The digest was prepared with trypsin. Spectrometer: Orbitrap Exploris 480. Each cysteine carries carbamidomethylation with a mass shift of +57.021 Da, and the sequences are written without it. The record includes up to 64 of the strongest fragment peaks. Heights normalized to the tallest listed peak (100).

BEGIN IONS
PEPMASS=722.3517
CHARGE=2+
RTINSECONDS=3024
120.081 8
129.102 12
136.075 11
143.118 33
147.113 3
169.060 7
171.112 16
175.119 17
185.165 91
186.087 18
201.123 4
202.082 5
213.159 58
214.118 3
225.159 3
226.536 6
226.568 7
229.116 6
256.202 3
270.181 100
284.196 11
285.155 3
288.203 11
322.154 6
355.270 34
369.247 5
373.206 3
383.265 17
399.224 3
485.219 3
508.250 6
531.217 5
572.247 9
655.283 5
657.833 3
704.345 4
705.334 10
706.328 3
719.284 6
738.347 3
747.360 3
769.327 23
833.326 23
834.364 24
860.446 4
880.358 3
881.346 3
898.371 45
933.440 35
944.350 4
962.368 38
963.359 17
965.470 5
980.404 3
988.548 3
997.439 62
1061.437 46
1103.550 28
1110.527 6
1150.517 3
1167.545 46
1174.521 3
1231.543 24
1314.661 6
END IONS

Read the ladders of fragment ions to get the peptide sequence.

From precursor m/z 722.3517 and charge 2+, the neutral mass comes to 1442.689 Da.

Start at 19.018 (water plus a proton) and follow the y series from the C-terminus:
y1 175.119: +156.101 = R
y2 322.154: +147.035 = M(+15.99)
y3 485.219: +163.065 = Y
y4 572.247: +87.028 = S
y5 719.284: +147.037 = M(+15.99)
y6 833.326: +114.042 = N
y7 962.368: +129.042 = E
y8 1061.437: +99.069 = V
y9 1174.521: +113.084 = L/I
y10 1231.543: +57.022 = G
Final y -> MH+: 212.15 = a gap (could be L/I + V, in either order)

b-ion ladder, read starting at the N-terminus, from a single proton (1.007):
b2 213.159: +212.152 = a gap (could be L/I + V, in either order)
b3 270.181: +57.022 = G
b4 383.265: +113.084 = L/I

What the steps support is [gap 212.152]GLVENM[+15.9949]SYM[+15.9949]R; they leave the rest open. Mass does not tell L from I, so L stands for either.

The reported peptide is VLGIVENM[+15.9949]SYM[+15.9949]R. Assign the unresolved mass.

The gap of 212.152 is VL, calculated 212.152.
The peptide's calculated mass is 1442.690 Da.

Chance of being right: 99%
Assignments: {"175.119": "y1", "322.154": "y2", "485.219": "y3", "572.247": "y4", "719.284": "y5", "833.326": "y6", "962.368": "y7", "1061.437": "y8", "531.217": "y8++", "1174.521": "y9", "1231.543": "y10", "213.159": "b2", "270.181": "b3", "383.265": "b4", "508.250": "y4-CH4SO", "655.283": "y5-CH4SO", "769.327": "y6-CH4SO", "898.371": "y7-CH4SO", "944.350": "y7-H2O", "997.439": "y8-CH4SO", "1110.527": "y9-CH4SO", "1167.545": "y10-CH4SO", "185.165": "a2", "355.270": "a4", "143.118": "internal-LG-CO", "171.112": "internal-LG", "201.123": "internal-VE-CO", "229.116": "internal-VE", "284.196": "internal-LGI", "399.224": "internal-GIVE", "136.075": "immonium Y"}